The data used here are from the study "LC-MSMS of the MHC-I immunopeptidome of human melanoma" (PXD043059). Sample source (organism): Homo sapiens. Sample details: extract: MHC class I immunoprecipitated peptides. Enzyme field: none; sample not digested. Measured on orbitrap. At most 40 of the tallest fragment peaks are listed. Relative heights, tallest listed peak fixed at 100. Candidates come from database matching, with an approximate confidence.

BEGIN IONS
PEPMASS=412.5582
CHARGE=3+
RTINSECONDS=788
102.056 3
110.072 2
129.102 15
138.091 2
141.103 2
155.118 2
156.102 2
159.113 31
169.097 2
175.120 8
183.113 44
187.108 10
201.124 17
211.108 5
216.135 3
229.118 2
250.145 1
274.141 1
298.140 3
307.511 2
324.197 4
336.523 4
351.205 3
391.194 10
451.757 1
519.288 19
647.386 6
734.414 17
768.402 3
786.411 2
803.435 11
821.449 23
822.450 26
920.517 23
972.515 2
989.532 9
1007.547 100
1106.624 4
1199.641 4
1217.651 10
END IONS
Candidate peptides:
  EVSVSSKKSER	99%
Calculated monoisotopic mass: 1234.6517 Da; Error: +0.8 ppm; Matched intensity: 73%; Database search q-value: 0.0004; Observed mass: 1234.653 Da; Stretches of unproven order: S9-E10
Fragment annotation: 102.056 = a1, 159.113 = int VS-28, 169.097 = int VS-18, 175.120 = y1, 187.108 = int VS, 201.124 = a2, 211.108 = b2-18, 216.135 = int SK, 229.118 = b2, 274.141 = int SVS, 298.140 = b3-18, 307.511 = y8^3, 324.197 = y5^2, 336.523 = y9^3, 391.194 = y3, 451.757 = y8-18^2, 519.288 = y4, 647.386 = y5, 734.414 = y6, 803.435 = y7-18, 821.449 = y7, 920.517 = y8, 989.532 = y9-18, 1007.547 = y9, 1106.624 = y10